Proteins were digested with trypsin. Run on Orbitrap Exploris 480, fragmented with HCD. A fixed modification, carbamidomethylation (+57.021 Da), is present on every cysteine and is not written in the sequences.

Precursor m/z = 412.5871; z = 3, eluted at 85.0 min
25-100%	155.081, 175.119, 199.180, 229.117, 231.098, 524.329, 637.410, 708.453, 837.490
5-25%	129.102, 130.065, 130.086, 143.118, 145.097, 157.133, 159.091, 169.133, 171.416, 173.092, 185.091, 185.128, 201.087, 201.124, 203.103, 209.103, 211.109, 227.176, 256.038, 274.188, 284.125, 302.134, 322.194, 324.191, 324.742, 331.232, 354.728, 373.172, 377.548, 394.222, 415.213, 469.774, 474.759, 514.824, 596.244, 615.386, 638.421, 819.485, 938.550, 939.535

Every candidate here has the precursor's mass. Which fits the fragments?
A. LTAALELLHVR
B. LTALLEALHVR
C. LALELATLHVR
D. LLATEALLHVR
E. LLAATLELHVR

Final answer: D, LLATEALLHVR. b and y ions with a match: 4 for A, 4 for B, 6 for C, 10 for D and 6 for E.

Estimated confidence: 99%
Peak annotations: 175.119 (y1), 274.188 (y2), 524.329 (y4), 637.410 (y5), 708.453 (y6), 354.728 (y6++), 837.490 (y7), 938.550 (y8), 469.774 (y8++), 227.176 (b2), 394.222 (y3-NH3), 819.485 (y7-H2O), 199.180 (a2), 145.097 (internal AT-CO), 155.081 (internal AT-H2O), 157.133 (internal LA-CO), 173.092 (internal AT), 185.128 (internal LA), 201.087 (internal EA), 203.103 (internal TE-CO), 231.098 (internal TE), 284.125 (internal ATE-H2O), 302.134 (internal ATE), 373.172 (internal ATEA)